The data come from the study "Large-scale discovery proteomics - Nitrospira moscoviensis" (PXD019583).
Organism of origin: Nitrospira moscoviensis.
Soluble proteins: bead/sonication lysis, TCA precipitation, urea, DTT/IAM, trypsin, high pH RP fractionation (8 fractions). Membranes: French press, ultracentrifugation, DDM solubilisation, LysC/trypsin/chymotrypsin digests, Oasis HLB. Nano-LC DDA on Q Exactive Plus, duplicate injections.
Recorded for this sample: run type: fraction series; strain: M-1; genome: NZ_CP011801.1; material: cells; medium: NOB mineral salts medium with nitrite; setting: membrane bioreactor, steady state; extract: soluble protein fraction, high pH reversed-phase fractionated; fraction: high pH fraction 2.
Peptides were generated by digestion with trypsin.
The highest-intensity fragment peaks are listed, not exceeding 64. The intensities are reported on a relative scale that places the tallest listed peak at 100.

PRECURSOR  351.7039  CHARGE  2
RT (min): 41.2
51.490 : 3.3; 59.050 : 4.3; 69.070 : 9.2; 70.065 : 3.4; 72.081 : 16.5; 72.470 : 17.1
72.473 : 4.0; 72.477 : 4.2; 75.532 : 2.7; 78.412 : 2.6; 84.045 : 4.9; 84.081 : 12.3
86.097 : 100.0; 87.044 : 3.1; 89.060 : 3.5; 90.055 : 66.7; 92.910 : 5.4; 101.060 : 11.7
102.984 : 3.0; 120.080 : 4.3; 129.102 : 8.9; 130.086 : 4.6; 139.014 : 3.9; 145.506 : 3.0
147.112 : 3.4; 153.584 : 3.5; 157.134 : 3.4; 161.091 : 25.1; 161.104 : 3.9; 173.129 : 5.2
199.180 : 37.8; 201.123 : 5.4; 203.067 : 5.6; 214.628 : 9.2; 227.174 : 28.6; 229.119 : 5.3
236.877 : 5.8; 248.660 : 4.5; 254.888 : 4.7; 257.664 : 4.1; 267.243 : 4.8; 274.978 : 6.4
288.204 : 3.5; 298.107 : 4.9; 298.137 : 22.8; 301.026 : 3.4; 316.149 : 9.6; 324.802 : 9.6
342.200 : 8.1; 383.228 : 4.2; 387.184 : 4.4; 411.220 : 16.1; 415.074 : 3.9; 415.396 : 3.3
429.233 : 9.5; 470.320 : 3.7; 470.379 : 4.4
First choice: IIDSIAA, 65%; alternatively LLDSLAA, 30%
These differ only by I and L, which have the same mass.
Fragment matches (first sequence):
90.06	y1
161.09	y2
227.17	b2
342.20	b3
429.23	b4
411.22	b4-18
199.18	a2
173.13	internal SI-28
201.12	internal SI
203.07	internal DS
229.12	internal ID
298.14	internal IDS-18
316.15	internal IDS
387.18	internal DSIA
86.10	immonium L/I